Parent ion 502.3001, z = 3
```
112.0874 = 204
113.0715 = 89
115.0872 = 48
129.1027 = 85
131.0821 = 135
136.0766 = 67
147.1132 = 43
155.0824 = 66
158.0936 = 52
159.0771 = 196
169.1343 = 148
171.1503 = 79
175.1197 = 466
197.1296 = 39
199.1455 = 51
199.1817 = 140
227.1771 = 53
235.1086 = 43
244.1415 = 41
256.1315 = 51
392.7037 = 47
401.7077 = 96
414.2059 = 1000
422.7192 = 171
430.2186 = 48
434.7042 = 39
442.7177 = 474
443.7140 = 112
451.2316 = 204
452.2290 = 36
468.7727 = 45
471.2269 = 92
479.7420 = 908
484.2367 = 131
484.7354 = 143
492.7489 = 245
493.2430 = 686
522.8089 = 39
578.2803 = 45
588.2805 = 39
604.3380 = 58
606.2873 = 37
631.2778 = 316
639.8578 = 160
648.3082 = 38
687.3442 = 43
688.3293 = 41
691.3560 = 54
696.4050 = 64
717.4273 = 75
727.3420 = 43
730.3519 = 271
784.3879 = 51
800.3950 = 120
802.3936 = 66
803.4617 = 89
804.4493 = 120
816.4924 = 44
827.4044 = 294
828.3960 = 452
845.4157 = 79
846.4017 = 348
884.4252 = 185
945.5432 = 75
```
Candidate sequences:
1. ILAYVEVGKKEGAK (prob. 90%)
PTMs: none; Chemical formula: C69H117N17O20; Calculated monoisotopic mass: 1503.8661 Da; Share of listed intensity explained: 9%; Cleavages seen: 8 of 13; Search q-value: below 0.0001; From protein: Aldehyde dehydrogenase B (DEACI_0771, A0A8S0WW96); Protein positions: 337-350; Order not shown by the fragments: G8-A13
Peaks accounted for:
639.8578 y12++
199.1817 a2
129.1027 y1-H2O
945.5432 y9
717.4273 y7
136.0766 imm(Y)
696.4050 y13++
604.3380 y11++
227.1771 b2
816.4924 y8
147.1132 y1
522.8089 y10++

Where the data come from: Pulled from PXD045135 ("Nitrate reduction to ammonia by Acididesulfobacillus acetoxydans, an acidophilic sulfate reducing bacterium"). This sample is of Acididesulfobacillus acetoxydans origin. Sample conditions: strain: DSM 29876; material: cells; medium: anoxic basal medium with glycerol and yeast extract; time: mid-exponential phase; treatment: nitrate as electron acceptor (20 mM nitrate). Proteolysis was carried out with trypsin. Spectra were acquired by HCD fragmentation; the instrument was Orbitrap Exploris 480.